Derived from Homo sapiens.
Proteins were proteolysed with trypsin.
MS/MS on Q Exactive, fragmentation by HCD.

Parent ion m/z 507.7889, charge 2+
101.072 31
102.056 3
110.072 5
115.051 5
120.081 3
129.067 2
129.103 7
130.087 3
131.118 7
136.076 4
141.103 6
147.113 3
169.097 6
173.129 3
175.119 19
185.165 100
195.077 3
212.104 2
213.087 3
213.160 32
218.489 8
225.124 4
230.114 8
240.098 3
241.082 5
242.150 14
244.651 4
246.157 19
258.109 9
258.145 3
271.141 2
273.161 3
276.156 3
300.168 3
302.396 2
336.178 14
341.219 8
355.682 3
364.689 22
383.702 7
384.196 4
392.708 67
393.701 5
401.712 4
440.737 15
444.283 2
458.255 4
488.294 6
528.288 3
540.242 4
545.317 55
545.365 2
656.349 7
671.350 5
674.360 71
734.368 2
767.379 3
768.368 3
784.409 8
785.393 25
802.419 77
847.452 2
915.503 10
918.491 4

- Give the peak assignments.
  175.119 y1
246.157 y2
488.294 y3
545.317 y4
273.161 y4++
674.360 y5
802.419 y6
401.712 y6++
915.503 y7
458.255 y7++
213.160 b2
341.219 b3
528.288 y4-NH3
656.349 y5-H2O
784.409 y6-H2O
785.393 y6-NH3
392.708 y6-H2O++
185.165 a2
230.114 int. QE-CO
240.098 int. QE-H2O
242.150 int. LQ
258.109 int. QE
300.168 int. GK(gg)
101.072 immonium Q
102.056 immonium E

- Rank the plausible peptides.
  VLQEGK(gg)AR
Posterior probability: 99%

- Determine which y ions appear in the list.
  y1, y2, y3, y4, y5, y6 and y7.

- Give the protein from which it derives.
  Cation-independent mannose-6-phosphate receptor (IGF2R, P11717), residues 522 to 529.